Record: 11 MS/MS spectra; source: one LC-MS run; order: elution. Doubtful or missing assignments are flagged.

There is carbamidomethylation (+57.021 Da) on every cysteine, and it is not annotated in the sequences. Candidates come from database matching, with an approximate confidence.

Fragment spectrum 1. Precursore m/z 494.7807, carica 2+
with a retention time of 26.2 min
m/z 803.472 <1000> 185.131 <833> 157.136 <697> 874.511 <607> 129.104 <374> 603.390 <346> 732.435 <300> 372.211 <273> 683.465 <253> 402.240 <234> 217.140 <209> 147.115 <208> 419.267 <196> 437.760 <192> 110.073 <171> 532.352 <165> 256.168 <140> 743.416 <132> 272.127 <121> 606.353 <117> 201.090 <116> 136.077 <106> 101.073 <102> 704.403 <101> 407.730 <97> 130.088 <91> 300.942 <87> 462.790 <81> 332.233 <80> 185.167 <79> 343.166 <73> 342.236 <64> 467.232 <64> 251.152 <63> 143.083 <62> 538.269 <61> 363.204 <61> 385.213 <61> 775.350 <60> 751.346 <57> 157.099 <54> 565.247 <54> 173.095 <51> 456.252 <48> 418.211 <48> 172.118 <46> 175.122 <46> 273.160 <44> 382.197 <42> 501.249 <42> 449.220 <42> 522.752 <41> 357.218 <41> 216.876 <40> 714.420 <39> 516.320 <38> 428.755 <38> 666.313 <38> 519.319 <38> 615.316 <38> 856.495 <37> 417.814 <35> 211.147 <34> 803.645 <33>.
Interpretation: MIHSASTLK selected as M+1 - moderate
Observed mass: 987.547 Da (M+1 peak)
Explained peaks: 147.115 -> y1 +K; 519.319 -> y5; 606.353 -> y6 +S; 743.416 -> y7 +H; 372.211 -> y7^2+; 856.495 -> y8 +I; 428.755 -> y8^2+; 382.197 -> b3 +MIH; 129.104 -> y1-18; 130.088 -> y1-17; 363.204 -> y7-18^2+; 217.140 -> a2; 110.073 -> imm(H)

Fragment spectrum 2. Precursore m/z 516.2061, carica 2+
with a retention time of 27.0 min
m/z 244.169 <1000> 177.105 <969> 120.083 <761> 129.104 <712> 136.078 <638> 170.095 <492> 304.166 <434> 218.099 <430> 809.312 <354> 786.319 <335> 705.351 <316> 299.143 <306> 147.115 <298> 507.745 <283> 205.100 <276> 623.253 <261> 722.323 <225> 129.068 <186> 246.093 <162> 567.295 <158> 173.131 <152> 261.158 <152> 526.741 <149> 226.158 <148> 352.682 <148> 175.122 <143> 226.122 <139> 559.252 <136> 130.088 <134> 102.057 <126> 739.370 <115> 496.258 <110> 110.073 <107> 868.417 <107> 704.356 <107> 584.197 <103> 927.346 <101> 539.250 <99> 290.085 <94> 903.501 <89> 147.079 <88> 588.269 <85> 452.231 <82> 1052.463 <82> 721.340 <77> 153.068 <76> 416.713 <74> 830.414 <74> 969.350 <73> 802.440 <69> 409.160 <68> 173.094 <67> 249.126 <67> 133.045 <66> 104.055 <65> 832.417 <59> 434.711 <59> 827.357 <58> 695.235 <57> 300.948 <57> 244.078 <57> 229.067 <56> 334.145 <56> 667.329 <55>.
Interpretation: NMYGM[Oxidation]N[Deamidated]ER - low
Observed mass: 1030.398 Da
Explained peaks: 175.122 -> y1 +R; 304.166 -> y2 +E; 623.253 -> y5 +GM[Oxidation]N[Deamidated]; 786.319 -> y6 +Y; 246.093 -> b2 +NM; 409.160 -> b3 +Y; 559.252 -> y5-64; 722.323 -> y6-64; 229.067 -> b2-17; 218.099 -> a2; 102.057 -> imm(E); 104.055 -> imm(M); 136.078 -> imm(Y)

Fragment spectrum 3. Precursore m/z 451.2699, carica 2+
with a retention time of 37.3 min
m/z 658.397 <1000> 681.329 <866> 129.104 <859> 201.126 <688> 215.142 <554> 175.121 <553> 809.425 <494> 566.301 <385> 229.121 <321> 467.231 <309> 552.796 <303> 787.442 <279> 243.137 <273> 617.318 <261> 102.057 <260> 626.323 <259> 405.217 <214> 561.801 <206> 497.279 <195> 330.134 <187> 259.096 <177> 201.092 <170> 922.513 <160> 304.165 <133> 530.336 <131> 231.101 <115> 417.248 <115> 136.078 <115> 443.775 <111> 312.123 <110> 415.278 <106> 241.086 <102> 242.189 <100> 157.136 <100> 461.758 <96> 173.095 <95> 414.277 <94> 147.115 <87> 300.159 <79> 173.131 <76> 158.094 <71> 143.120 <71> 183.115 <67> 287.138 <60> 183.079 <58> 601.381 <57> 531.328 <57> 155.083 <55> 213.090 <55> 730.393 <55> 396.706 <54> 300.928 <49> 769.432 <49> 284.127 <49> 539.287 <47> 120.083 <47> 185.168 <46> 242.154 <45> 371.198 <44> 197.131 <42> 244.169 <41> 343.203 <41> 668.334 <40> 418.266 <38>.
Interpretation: LEGAIIER selected as M+1 - very high
Matched intensity: 31%
Observed mass: 900.525 Da (M+1 peak)
Residues whose order the peaks leave open: none
Explained peaks: 175.121 -> y1 +R; 304.165 -> y2 +E; 417.248 -> y3 +I; 530.336 -> y4 +I; 601.381 -> y5 +A; 658.397 -> y6 +G; 787.442 -> y7 +E; 243.137 -> b2 +LE; 300.159 -> b3 +G; 371.198 -> b4 +A; 158.094 -> y1-17; 287.138 -> y2-17; 769.432 -> y7-18; 215.142 -> a2; 343.203 -> a4; 242.154 -> internal-GAI; 102.057 -> imm(E)

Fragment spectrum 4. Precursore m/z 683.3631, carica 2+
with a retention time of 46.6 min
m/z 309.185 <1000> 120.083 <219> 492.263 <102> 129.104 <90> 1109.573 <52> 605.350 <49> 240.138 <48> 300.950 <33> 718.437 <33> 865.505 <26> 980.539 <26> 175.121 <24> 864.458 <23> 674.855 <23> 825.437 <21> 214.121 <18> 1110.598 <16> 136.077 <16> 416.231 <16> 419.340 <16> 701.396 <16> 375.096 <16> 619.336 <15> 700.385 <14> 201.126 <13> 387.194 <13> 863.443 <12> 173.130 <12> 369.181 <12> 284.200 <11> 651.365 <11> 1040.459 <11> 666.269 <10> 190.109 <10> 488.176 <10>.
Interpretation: LGIAM[Oxidation]YGLNPSGR selected as M+1 - moderate
Observed mass: 1364.712 Da (M+1 peak)
Explained peaks: 175.121 -> y1 +R; 416.231 -> y4 +PSG; 700.385 -> y7 +GLN; 863.443 -> y8 +Y; 284.200 -> b3 +LGI; 136.077 -> imm(Y)

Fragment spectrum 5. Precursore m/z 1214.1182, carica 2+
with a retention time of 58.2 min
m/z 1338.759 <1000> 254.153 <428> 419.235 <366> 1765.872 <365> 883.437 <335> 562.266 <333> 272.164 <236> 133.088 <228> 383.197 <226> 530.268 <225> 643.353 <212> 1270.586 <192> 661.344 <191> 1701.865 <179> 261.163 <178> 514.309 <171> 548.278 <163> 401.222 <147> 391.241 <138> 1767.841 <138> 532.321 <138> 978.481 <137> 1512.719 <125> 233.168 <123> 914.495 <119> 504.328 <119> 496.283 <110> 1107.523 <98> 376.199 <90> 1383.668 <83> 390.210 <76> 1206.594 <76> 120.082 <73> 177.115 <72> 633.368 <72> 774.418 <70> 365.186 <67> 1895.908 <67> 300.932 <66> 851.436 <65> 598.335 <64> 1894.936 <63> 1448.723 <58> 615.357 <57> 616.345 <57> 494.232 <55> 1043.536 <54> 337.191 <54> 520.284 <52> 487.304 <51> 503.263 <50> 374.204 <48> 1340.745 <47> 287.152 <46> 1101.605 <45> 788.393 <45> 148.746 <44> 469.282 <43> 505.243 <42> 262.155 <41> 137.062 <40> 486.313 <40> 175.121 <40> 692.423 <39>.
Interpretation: GTIFIEPGVEIYEGM[Oxidation]IVGENSR selected as M+1 - very high
Matched intensity: 58%
Observed mass: 2426.222 Da (M+1 peak)
Residues whose order the peaks leave open: G1-I3, P7-V9, G14-M15
Explained peaks: 175.121 -> y1 +R; 262.155 -> y2 +S; 376.199 -> y3 +N; 505.243 -> y4 +E; 562.266 -> y5 +G; 661.344 -> y6 +V; 774.418 -> y7 +I; 978.481 -> y9 +GM[Oxidation]; 1107.523 -> y10 +E; 1270.586 -> y11 +Y; 1383.668 -> y12 +I; 1512.719 -> y13 +E; 883.437 -> y16^2+ +PGV; 272.164 -> b3 +GTI; 419.235 -> b4 +F; 532.321 -> b5 +I; 1206.594 -> y11-64; 1448.723 -> y13-64; 1701.865 -> y16-64; 851.436 -> y16-64^2+; 254.153 -> b3-18; 401.222 -> b4-18; 514.309 -> b5-18; 643.353 -> b6-18; 391.241 -> a4; 504.328 -> a5; 233.168 -> internal-IF-28; 261.163 -> internal-IF; 383.197 -> internal-EPGV; 390.210 -> internal-FIE; 496.283 -> internal-PGVEI; 120.082 -> imm(F)

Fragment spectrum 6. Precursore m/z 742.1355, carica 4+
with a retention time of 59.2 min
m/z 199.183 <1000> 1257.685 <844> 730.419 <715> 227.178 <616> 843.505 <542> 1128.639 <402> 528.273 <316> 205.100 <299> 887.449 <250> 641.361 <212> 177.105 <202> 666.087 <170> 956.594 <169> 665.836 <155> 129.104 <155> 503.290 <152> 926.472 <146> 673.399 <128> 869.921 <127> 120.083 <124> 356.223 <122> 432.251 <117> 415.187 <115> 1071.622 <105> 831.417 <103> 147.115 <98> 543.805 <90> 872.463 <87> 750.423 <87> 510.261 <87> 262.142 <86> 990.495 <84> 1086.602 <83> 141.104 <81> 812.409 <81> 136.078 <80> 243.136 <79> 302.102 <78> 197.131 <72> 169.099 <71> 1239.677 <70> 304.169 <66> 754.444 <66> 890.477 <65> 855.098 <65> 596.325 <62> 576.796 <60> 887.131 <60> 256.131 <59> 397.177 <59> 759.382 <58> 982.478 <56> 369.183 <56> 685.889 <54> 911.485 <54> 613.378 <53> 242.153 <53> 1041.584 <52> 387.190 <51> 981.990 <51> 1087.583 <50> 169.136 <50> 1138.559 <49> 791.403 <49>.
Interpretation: EKMEIQLLQIDAELEKEVNDSYQAK selected as M+1 - moderate
Observed mass: 2964.513 Da (M+1 peak)
Explained peaks: 147.115 -> y1 +K; 812.409 -> y14^2+; 869.921 -> y15^2+ +D; 926.472 -> y16^2+ +I; 990.495 -> y17^2+ +Q; 759.382 -> b6; 872.463 -> b7 +L; 129.104 -> y1-18; 981.990 -> y17-17^2+; 136.078 -> imm(Y)

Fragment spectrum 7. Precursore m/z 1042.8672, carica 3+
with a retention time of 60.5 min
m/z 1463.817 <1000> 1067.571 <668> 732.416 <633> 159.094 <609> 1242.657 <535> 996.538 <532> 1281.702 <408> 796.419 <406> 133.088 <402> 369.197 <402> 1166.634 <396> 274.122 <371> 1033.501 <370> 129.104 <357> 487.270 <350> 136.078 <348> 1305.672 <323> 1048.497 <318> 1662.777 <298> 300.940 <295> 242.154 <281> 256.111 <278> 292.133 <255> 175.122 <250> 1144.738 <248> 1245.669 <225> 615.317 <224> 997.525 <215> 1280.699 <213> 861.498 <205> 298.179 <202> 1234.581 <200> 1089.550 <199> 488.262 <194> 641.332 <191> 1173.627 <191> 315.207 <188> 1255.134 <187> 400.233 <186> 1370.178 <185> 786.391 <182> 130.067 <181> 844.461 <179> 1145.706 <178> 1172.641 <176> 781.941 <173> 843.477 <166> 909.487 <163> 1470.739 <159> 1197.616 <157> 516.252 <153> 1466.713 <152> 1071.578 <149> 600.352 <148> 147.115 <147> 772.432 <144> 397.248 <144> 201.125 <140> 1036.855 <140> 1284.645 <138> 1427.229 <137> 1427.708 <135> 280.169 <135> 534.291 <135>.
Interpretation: WSIETDSDDEGSKIVPSIVASINQHLER selected as M+1 - high
Matched intensity: 47%
Observed mass: 3125.580 Da (M+1 peak)
Residues whose order the peaks leave open: W1-S2, S7-I14, P16-I18, N23-E27
Explained peaks: 175.122 -> y1 +R; 796.419 -> y6; 909.487 -> y7 +I; 996.538 -> y8 +S; 1067.571 -> y9 +A; 534.291 -> y9^2+; 1166.634 -> y10 +V; 1463.817 -> y13 +PSI; 732.416 -> y13^2+; 781.941 -> y14^2+ +V; 1197.616 -> y22^2+; 1255.134 -> y23^2+ +D; 1305.672 -> y24^2+ +T; 1370.178 -> y25^2+ +E; 274.122 -> b2 +WS; 516.252 -> b4 +IE; 1662.777 -> b15; 256.111 -> b2-18; 369.197 -> b3-18; 1036.855 -> prec-17^3+; 201.125 -> internal-SI; 280.169 -> internal-PSI-18; 298.179 -> internal-PSI; 397.248 -> internal-IVPS; 159.094 -> imm(W)

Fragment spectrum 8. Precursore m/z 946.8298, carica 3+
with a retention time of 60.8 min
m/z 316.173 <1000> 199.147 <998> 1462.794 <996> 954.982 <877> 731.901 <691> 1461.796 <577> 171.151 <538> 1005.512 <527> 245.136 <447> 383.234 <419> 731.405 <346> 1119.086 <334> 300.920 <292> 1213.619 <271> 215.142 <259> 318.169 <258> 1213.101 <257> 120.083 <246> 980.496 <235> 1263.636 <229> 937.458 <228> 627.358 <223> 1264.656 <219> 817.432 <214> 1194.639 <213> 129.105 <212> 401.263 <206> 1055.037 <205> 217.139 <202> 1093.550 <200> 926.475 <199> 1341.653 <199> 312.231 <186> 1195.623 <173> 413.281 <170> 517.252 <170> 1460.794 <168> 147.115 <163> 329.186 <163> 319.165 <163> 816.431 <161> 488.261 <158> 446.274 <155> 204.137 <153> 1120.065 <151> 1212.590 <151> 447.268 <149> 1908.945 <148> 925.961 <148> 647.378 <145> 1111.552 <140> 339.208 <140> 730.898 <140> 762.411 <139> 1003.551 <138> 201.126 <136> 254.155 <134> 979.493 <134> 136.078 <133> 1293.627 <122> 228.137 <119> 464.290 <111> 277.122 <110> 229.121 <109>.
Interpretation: VVITGMGAVTPVGNTVETYWDSLKN[Deamidated]GK selected as M+1 - low
Observed mass: 2837.468 Da (M+1 peak)
Explained peaks: 147.115 -> y1 +K; 204.137 -> y2 +G; 319.165 -> y3 +N[Deamidated]; 447.268 -> y4 +K; 647.378 -> y6 +SL; 762.411 -> y7 +D; 1111.552 -> y9 +YW; 1212.590 -> y10 +T; 1341.653 -> y11 +E; 1908.945 -> y17; 954.982 -> y17^2+; 1005.512 -> y18^2+ +T; 1055.037 -> y19^2+ +V; 1119.086 -> y21^2+ +GA; 1213.101 -> y23^2+ +GM; 1263.636 -> y24^2+ +T; 199.147 -> b2 +VV; 312.231 -> b3 +I; 413.281 -> b4 +T; 129.105 -> y1-18; 1093.550 -> y9-18; 171.151 -> a2; 228.137 -> internal-GAV; 254.155 -> internal-PVG; 329.186 -> internal-GAVT; 136.078 -> imm(Y)

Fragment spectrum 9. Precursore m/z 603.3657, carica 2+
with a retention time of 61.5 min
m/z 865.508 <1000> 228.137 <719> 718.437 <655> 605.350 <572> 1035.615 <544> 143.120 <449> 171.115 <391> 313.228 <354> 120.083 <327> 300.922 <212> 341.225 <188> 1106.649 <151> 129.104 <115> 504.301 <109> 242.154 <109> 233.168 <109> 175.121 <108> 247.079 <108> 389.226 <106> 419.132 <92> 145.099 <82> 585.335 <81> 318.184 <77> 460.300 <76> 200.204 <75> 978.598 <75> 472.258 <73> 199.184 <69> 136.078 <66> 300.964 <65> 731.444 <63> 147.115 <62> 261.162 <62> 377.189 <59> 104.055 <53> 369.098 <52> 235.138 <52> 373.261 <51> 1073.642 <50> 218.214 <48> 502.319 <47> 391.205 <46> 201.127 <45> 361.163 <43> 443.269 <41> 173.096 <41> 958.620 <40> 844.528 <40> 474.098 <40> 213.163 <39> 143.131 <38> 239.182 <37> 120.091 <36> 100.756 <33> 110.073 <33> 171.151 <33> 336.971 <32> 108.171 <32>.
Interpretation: VAGLFLTMVVR - very high
Matched intensity: 74%
Observed mass: 1204.717 Da
Residues whose order the peaks leave open: none
Explained peaks: 175.121 -> y1 +R; 373.261 -> y3 +VV; 504.301 -> y4 +M; 605.350 -> y5 +T; 718.437 -> y6 +L; 865.508 -> y7 +F; 978.598 -> y8 +L; 1035.615 -> y9 +G; 1106.649 -> y10 +A; 171.115 -> b2 +VA; 228.137 -> b3 +G; 341.225 -> b4 +L; 143.120 -> a2; 313.228 -> a4; 233.168 -> internal-LF-28; 242.154 -> internal-AGL; 261.162 -> internal-LF; 318.184 -> internal-GLF; 389.226 -> internal-AGLF; 104.055 -> imm(M); 120.083 -> imm(F)

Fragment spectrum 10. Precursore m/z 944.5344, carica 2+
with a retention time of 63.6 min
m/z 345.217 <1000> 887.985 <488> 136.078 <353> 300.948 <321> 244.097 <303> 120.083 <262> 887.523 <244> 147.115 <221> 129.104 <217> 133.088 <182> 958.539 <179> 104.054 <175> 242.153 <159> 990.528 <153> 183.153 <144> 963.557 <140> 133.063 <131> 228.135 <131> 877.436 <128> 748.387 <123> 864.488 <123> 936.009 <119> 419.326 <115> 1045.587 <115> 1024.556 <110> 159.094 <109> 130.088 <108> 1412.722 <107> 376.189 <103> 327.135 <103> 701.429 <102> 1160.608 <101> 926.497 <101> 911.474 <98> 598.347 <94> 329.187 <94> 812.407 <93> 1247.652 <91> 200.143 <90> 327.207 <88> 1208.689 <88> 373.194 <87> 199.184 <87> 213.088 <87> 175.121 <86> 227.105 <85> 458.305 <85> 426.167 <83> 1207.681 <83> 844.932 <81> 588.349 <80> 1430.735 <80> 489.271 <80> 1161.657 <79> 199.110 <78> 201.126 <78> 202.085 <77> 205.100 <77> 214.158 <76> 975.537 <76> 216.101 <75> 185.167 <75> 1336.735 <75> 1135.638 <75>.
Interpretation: LPNNLQ[Deamidated]MLVFSATIPTK - low; LPNN[Deamidated]LQMLVFSATIPTK - very low; LPN[Deamidated]NLQMLVFSATIPTK - very low
The site of the modification is ambiguous.
Observed mass: 1887.054 Da
Explained peaks for the first candidate: 147.115 -> y1 +K; 345.217 -> y3 +PT; 458.305 -> y4 +I; 864.488 -> y8; 963.557 -> y9 +V; 1207.681 -> y11 +ML; 1336.735 -> y12 +Q[Deamidated]; 887.985 -> y16^2+; 812.407 -> b7; 1024.556 -> b9 +LV; 1430.735 -> b13; 129.104 -> y1-18; 130.088 -> y1-17; 327.207 -> y3-18; 1412.722 -> b13-18; 183.153 -> a2; 936.009 -> prec-17^2+; 104.054 -> imm(M); 120.083 -> imm(F); 1208.689 -> y11 isotope

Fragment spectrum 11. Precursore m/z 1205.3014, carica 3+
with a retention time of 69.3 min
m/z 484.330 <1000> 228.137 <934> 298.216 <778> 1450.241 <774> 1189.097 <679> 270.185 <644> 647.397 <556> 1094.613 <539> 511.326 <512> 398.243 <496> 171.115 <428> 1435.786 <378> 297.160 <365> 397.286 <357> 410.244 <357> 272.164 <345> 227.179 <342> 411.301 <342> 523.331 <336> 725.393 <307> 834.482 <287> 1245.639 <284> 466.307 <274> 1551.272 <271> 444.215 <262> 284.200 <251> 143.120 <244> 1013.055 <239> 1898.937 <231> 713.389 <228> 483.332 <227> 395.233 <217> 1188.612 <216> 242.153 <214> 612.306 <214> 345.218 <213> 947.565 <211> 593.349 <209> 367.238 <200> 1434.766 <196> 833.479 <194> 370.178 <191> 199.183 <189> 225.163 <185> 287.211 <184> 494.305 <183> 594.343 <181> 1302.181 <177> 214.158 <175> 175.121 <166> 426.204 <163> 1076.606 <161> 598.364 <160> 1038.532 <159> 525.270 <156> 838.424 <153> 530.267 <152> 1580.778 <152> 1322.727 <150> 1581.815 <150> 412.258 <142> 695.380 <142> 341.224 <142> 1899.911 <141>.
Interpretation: GLVQLSDPAQLLPMINEVLDNNAQSIEDFKN[Deamidated]GK selected as M+2 - low
Observed mass: 3612.882 Da (M+2 peak)
Explained peaks: 1038.532 -> y9; 1189.097 -> y21^2+; 1245.639 -> y22^2+ +L; 1302.181 -> y23^2+ +L; 1450.241 -> y26^2+ +PAQ; 1551.272 -> y28^2+ +SD; 171.115 -> b2 +GL; 270.185 -> b3 +V; 398.243 -> b4 +Q; 511.326 -> b5 +L; 598.364 -> b6 +S; 713.389 -> b7 +D; 494.305 -> b5-17; 695.380 -> b7-18; 143.120 -> a2; 483.332 -> a5; 297.160 -> internal-PAQ; 341.224 -> internal-LVQ; 410.244 -> internal-PAQL; 444.215 -> internal-QLSD; 523.331 -> internal-PAQLL

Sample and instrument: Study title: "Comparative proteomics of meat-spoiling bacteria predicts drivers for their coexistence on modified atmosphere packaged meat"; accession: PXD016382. Conditions of this sample: material: bacterial cells; medium: meat simulation medium; time: exponential growth phase. Digestion protease: trypsin. The instrument was Q Exactive HF-X, and the fragmentation method was HCD.